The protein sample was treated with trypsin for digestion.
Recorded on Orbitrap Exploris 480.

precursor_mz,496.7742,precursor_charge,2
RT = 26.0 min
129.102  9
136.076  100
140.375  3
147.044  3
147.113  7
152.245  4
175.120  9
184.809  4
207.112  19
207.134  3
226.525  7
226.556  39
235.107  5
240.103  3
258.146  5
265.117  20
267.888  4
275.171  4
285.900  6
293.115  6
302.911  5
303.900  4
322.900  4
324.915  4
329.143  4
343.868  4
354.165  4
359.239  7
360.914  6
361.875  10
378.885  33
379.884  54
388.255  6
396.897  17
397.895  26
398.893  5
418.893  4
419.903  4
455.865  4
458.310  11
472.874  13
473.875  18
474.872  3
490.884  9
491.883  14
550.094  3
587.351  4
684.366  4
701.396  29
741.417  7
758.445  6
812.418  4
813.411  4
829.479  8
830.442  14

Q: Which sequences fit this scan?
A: YAQEILQK
Match confidence: near certain
Other candidates: none

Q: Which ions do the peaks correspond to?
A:
- 147.11: y1
- 275.17: y2
- 388.26: y3
- 758.45: y6
- 829.48: y7
- 235.11: b2
- 129.10: y1-H2O
- 258.15: y2-NH3
- 741.42: y6-NH3
- 207.11: a2
- 329.14: internal AQE
- 136.08: Y immonium
Probable second peptide in the scan: YENEVALR, charge 2, m/z 497.25; its peaks: y1 175.12, b2 293.12, y3 359.24, y4 458.31, y5 587.35, y6 701.40, y7 830.44